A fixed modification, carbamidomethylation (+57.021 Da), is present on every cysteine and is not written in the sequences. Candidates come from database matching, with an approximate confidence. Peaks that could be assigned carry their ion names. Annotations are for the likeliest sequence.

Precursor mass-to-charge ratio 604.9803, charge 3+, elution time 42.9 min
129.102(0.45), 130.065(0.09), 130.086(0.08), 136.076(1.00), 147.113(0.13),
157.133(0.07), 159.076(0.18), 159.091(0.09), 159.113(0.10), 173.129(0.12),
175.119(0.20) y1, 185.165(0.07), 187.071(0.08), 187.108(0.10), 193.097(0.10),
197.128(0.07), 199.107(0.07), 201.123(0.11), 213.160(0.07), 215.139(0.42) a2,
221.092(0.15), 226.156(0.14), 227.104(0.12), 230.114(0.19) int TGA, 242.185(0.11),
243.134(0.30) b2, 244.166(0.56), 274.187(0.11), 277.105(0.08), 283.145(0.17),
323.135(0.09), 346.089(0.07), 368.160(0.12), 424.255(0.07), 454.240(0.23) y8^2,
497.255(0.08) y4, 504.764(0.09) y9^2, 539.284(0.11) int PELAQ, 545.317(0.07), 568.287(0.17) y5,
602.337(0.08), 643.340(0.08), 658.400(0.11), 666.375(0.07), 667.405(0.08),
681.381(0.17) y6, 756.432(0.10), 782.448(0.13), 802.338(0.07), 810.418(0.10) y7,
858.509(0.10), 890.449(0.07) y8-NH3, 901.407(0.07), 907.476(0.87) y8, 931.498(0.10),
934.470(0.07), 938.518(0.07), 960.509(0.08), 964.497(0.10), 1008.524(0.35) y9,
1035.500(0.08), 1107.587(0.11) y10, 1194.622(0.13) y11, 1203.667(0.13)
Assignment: LETGAFSVTPELAQHGR, high
Calculated mass: 1811.9166 Da | Matched intensity: 36% | Bonds covered: 10 of 16 | Order taken from the database: L1-E2, T3-F6, Q14-G16

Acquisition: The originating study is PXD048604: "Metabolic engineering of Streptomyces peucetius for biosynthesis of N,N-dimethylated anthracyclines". The material is from Streptomyces peucetius subsp. caesius. Protease for the digest: trypsin. Instrument = Q Exactive HF; fragmentation = HCD.